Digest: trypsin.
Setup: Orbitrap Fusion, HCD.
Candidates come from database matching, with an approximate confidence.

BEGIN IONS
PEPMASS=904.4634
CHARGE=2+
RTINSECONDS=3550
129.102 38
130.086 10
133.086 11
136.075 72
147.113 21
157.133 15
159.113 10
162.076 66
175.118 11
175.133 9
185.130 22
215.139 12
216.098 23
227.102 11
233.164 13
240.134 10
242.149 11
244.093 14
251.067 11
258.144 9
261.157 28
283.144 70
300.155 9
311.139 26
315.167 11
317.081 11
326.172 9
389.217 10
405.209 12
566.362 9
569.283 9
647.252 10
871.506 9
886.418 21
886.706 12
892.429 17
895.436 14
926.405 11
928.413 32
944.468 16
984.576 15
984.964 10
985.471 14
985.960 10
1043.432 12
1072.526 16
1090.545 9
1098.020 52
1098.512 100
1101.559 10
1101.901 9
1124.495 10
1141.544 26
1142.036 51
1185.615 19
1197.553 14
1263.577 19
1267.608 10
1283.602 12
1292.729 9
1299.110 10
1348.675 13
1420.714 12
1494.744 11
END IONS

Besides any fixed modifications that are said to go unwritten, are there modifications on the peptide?
None.

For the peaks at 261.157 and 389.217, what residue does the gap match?
Taking the difference yields 128.060, in agreement with glutamine (Q), residue mass 128.059.

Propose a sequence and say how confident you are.
#1 FLQAYLQSFAEVTYK, confident

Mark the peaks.
147.113 = y(1)+ +K | 944.468 = y(8)+ | 1072.526 = y(9)+ +Q | 1185.615 = y(10)+ +L | 1348.675 = y(11)+ +Y | 261.157 = b(2)+ +FL | 389.217 = b(3)+ +Q | 129.102 = y(1)-H2O+ | 130.086 = y(1)-NH3+ | 233.164 = a(2)+ | 136.075 = immonium Y